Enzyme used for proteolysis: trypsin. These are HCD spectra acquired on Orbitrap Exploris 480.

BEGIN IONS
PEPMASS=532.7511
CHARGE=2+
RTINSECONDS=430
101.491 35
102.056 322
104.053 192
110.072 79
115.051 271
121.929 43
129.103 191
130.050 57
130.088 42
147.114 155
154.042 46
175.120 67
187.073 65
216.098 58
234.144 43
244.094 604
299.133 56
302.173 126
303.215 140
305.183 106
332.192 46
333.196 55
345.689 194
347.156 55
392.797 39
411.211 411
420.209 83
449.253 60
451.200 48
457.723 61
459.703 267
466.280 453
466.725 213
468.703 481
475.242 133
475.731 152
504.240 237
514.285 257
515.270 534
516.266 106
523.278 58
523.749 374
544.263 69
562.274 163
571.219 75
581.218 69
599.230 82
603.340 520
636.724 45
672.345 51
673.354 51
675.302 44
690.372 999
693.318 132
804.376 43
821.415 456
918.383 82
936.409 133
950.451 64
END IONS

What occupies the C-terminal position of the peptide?
Lysine (K)

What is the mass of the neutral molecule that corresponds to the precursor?
1063.488 Da, found by subtracting 1.00728 from the m/z and multiplying the difference by 2.

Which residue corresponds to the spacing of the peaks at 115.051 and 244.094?
Gap: 129.043 | Match: glutamate (E) | Residue mass: 129.043

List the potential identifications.
GGEMSHYRK
Assignment confidence: confident, 99%

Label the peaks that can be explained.
y5 = 690.372; b3 = 244.094; y4 = 603.340; y6 = 821.415; y3 = 466.280; y6(2+) = 411.211; p-H2O(2+) = 523.749; immonium E = 102.056; b2 = 115.051; b8(2+) = 459.703; y8(2+) = 504.240; y7-H2O(2+) = 466.725; y5(2+) = 345.689; immonium M = 104.053; y1-H2O = 129.103; y1 = 147.114; y7(2+) = 475.731; y2 = 303.215; y4(2+) = 302.173; b6 = 599.230; immonium H = 110.072; SHYR internal = 544.263; b6-H2O = 581.218; GE internal = 187.073; y7 = 950.451; y3-NH3 = 449.253; a3 = 216.098; y1-NH3 = 130.088

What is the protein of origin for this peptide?
NADH:ubiquinone oxidoreductase (C3Y92_00840, A0A4V0YQC9, Solidesulfovibrio carbinolicus), residues 132 to 140.